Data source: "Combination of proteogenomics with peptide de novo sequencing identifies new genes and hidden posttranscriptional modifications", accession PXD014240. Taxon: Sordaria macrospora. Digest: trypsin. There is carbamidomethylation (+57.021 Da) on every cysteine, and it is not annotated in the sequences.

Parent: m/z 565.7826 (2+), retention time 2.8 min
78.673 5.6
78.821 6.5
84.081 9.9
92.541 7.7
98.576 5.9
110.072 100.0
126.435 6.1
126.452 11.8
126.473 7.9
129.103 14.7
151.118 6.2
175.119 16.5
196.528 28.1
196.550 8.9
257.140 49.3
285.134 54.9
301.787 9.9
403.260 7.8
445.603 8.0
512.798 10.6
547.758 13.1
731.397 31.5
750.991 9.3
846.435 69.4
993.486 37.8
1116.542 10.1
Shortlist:
* HFDKVEAER (near certain, 99%)
Chemical formula: C49H75N15O16 | Calculated monoisotopic mass: 1129.5516 Da | Error: -0.9 ppm | Intensity explained: 67% | Protein match: Heat shock protein Hsp88 (SMACR_01721, A0A8S8ZYJ1) | Position in protein: 646-654 | Taxon: Sordaria macrospora | Precursor neutral mass: 1129.551 Da | Order taken from the database: K4-E8
Fragment matches: Imm-H 110.07, y7 846.44, b2 285.13, a2 257.14, y8 993.49, y6 731.40, y1 175.12, Imm-K-NH3 84.08